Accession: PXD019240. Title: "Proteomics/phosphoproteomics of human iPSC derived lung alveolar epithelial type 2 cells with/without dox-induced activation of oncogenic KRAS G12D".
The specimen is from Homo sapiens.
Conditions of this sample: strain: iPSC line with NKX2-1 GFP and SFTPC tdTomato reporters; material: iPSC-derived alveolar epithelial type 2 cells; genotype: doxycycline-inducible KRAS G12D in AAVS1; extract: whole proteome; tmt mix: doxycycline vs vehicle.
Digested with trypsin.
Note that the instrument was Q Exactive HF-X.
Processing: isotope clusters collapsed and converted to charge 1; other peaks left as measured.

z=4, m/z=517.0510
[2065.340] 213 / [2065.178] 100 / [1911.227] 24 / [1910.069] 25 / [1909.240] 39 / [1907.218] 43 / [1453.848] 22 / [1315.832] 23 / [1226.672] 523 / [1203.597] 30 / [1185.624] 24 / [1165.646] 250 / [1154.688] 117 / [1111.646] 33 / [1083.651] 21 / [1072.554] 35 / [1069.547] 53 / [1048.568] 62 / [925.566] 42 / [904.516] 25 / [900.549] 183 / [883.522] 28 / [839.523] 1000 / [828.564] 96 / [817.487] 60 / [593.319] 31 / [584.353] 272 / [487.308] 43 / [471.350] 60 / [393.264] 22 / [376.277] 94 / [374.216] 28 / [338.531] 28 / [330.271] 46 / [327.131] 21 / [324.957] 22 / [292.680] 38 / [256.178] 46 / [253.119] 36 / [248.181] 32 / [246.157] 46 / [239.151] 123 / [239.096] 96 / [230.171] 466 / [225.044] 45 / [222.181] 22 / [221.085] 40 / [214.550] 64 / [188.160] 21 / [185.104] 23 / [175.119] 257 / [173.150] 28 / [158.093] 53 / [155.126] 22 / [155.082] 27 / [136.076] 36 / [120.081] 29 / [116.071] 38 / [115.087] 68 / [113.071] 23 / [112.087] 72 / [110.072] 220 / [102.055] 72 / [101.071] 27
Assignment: [TMT6plex]-KLTGRDPNDVRPIQAR
Confidence: 0.95
Other possibilities: none
Molecular formula: C85[13C]4H154N29[15N]O26
Monoisotopic mass: 2064.1755 Da
Species: Homo sapiens
Peak identities:
Imm-Q 101.071
Imm-R-NH3 112.087
y1-NH3 158.093
y1 175.119
whole tag 230.171
y2 246.157
internal VR 256.178
y5^2+ 292.680
internal DPN 327.131
a1 330.271
y3 374.216
b5^2+ 393.264
b2 471.350
y5 584.353
y7 839.523
b6-NH3 883.522
b6 900.549
a8 1083.651
b8 1111.646
y10 1165.646
b9 1226.672
precursor 2065.178